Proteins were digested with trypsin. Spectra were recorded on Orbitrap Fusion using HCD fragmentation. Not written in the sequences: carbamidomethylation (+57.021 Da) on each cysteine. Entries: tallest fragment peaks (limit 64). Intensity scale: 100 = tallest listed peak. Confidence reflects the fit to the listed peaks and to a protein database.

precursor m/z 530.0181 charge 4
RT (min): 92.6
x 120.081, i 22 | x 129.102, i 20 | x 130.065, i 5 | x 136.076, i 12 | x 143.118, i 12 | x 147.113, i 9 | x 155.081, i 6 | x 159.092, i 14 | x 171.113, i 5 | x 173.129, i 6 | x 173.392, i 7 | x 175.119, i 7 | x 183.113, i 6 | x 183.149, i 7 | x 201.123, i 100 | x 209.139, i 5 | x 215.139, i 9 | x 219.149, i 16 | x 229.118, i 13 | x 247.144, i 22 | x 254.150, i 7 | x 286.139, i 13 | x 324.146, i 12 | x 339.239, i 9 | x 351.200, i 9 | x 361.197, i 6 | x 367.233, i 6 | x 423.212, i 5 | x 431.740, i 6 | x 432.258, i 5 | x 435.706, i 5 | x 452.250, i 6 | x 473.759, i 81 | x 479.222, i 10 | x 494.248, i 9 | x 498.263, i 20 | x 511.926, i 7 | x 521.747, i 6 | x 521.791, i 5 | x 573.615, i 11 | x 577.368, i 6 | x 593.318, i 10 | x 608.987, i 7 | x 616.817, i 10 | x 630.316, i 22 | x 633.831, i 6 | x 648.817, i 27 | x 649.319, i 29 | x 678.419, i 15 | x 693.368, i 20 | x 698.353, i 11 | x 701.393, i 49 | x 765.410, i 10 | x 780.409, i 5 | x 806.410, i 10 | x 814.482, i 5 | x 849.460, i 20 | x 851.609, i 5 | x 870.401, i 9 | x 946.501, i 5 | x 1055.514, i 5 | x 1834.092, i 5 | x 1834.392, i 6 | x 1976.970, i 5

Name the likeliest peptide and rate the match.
{"DLGIWHVPNKSPM[+15.9949]QHWR": "confident, 99%"}

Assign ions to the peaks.
a2 201.12, y10^2 13C 649.32, y10^2 648.82, y15^3 630.32, imm. W 159.09, b3 286.14, b2 229.12, y13^3 573.62, y11^2 698.35, y10-CH4SO^2 616.82, y7^2 479.22, y6-CH4SO 806.41, y6 870.40, int GIWH 494.25, y1 175.12, y2 361.20, y6^2 435.71, int WHV 423.21

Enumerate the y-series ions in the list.
y1, y2, y6, y7, y10, y11, y13 and y15.

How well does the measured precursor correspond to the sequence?
Taking 530.0179 as the calculated m/z, the error equals +0.4 ppm.